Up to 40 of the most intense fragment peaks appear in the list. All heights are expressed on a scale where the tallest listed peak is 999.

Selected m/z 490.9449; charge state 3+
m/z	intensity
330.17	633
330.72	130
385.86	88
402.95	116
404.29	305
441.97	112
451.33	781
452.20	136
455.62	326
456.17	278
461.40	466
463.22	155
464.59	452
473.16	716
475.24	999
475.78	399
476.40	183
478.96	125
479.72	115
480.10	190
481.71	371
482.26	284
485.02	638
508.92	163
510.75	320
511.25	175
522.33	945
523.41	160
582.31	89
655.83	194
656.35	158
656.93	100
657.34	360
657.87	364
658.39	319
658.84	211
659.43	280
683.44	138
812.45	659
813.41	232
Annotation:
451.33,y1
522.33,y2
582.31,b2
683.44,b3
812.45,b4
475.24,b5 2+
510.75,b6 2+
485.02,precursor-H2O 3+
452.20,y1 13C
523.41,y2 13C
813.41,b4 13C
Ranked matches:
  (+304.21)-NYTEHAK(+304.21): high
Mods: a TMTpro tag on the N-terminus and a TMTpro tag on K7
Elemental formula: C53[13C]14H105N13[15N]4O19
Cleavages seen: 5 of 6
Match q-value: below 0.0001
From protein: 5-carboxymethyl-2-hydroxymuconate delta-isomerase (KY5_5724, A0A291QGK8)
Position in protein: 68-74
Organism: Streptomyces formicae
Measured neutral mass: 1469.813 Da
Stretches of unproven order: N1-Y2

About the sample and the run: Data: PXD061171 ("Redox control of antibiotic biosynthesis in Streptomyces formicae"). The analysed material came from Streptomyces formicae. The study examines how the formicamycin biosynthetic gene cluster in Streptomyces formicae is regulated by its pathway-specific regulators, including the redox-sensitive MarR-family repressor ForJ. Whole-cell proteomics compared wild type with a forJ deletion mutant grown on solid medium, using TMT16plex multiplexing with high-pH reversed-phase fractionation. Recorded for this sample: material: whole-cell biomass; medium: SFM agar; time: 5 days growth. Cleaved with trypsin. Acquired on Orbitrap Eclipse with CID. Expect fragment mass errors of up to 0.5 m/z.